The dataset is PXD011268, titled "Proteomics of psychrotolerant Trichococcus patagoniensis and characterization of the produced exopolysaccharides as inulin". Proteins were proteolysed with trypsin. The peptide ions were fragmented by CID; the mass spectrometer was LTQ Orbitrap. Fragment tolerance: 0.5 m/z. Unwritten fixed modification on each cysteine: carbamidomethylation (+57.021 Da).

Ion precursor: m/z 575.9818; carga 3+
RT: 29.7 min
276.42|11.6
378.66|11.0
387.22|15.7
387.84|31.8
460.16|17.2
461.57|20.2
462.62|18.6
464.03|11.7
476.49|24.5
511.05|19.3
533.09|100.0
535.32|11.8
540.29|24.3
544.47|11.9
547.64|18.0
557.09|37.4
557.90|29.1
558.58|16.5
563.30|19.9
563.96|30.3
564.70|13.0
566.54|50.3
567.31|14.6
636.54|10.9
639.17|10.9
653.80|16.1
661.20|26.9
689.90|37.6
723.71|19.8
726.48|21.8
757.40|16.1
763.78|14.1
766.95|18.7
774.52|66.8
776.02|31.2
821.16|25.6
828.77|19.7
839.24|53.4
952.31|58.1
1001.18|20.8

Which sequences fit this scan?
QAQVLNAGGIIQQETR
Confidence: 0.99

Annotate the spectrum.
{"y6++": 387.84, "b10++": 476.49, "y4": 533.09, "b5": 540.29, "y5": 661.20, "y14++": 763.78, "y6": 774.52, "b15++": 776.02, "b9": 839.24, "b10": 952.31}

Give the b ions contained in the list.
b5, b9, b10 and b15.

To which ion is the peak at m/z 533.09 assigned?
Ion: y4. m/z: 533.09. Corresponds to the last 4 residues (QETR), charge 1+.

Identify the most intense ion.
The peak at m/z 533.09 is assigned to y4, which represents the last 4 residues (QETR), charge 1+.

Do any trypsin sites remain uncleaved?
Zero.